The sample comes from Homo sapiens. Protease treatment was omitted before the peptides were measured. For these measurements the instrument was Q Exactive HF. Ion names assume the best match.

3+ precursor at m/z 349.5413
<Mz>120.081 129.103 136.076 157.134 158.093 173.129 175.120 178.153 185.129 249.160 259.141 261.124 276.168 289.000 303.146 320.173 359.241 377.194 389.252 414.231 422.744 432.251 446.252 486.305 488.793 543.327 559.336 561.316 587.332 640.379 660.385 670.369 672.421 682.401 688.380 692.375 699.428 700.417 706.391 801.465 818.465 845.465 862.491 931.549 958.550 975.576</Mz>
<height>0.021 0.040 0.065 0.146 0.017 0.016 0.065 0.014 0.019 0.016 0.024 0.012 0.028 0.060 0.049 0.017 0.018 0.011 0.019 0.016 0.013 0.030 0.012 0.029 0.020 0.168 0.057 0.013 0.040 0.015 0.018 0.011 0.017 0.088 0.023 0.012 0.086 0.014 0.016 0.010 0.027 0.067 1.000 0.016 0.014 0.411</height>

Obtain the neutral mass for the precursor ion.
1045.602 Da, the result of (m/z minus 1.00728) times 3.

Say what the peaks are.
* 136.076 = immonium Y
* 157.134 = a(2)
* 158.093 = y(1)-NH3
* 175.120 = y(1)
* 185.129 = b(2)
* 259.141 = y(2)-NH3
* 276.168 = y(2)
* 320.173 = internal-YR
* 377.194 = internal-YRG
* 389.252 = y(3)
* 422.744 = y(7)-H2O 2+
* 486.305 = y(4)
* 543.327 = y(5)
* 561.316 = b(5)
* 682.401 = y(6)-NH3
* 699.428 = y(6)
* 845.465 = y(7)-NH3
* 862.491 = y(7)
* 958.550 = y(8)-NH3
* 975.576 = y(8)

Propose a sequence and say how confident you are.
1. ALYRGPITR, probability 0.99